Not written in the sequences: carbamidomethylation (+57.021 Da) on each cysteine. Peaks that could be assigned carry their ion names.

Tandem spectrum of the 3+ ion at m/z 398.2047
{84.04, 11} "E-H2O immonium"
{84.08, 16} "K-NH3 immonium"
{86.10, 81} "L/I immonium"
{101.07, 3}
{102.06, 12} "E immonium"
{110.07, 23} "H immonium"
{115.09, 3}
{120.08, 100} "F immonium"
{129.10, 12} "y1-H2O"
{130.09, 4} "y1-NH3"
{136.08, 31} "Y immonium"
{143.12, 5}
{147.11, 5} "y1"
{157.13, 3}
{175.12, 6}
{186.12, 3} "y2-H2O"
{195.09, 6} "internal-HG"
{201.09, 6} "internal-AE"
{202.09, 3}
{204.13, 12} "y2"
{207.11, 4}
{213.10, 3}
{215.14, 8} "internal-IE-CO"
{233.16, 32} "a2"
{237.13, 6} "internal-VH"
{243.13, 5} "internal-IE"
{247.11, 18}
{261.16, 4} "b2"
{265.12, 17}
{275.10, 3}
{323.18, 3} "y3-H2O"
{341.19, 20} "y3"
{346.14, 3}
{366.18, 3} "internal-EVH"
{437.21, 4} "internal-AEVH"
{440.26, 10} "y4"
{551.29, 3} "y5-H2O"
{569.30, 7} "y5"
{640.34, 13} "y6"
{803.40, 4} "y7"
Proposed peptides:
#1 FIEYAEVHGK | 99%
Monoisotopic mass: 1191.5924 Da; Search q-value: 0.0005; Protein's organism: Phaeodactylum tricornutum; Observed mass: 1191.592 Da; Termini: one end was not made by the enzyme; Order not fixed by the main ion series: F1-I2

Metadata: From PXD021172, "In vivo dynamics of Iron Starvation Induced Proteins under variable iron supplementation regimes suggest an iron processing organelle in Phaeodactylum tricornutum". The biological source of the sample is Phaeodactylum tricornutum. Experimental condition: material: cells. Digestion was done with trypsin. What were the spectra measured on? Q Exactive Plus.